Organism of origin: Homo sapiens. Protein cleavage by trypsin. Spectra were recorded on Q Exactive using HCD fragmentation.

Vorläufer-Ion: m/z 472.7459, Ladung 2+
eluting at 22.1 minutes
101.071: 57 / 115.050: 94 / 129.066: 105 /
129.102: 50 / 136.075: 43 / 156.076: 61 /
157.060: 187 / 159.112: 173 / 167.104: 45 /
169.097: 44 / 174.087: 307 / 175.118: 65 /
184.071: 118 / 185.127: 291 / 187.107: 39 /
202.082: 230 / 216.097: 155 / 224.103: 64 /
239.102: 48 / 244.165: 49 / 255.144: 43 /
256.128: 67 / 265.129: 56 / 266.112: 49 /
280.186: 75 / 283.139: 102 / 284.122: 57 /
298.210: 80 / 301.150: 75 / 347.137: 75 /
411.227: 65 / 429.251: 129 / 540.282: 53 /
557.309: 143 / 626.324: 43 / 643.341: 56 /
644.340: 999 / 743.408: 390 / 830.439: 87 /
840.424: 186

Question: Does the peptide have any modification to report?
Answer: Yes, the peptide has a heavy SILAC label on R8.

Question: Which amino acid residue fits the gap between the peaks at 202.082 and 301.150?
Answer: Taking the difference yields 99.068, in agreement with valine (V), residue mass 99.068.

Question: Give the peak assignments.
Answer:
y(1) +R[+10.0083]	185.127
y(2) +L	298.210
y(3) +M	429.251
y(4) +Q	557.309
y(5) +S	644.340
y(6) +V	743.408
y(7) +S	830.439
b(2) +NS	202.082
b(3) +V	301.150
y(4)-NH3	540.282
y(5)-H2O	626.324
b(2)-H2O	184.071
b(3)-H2O	283.139
b(3)-NH3	284.122
a(2)	174.087
int(SV-CO)	159.112
int(SV-H2O)	169.097
int(SV)	187.107
int(SQ)	216.097
int(SQM)	347.137
imm Q	101.071

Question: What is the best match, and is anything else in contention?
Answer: NSVSQMLR[+10.0083] (99%)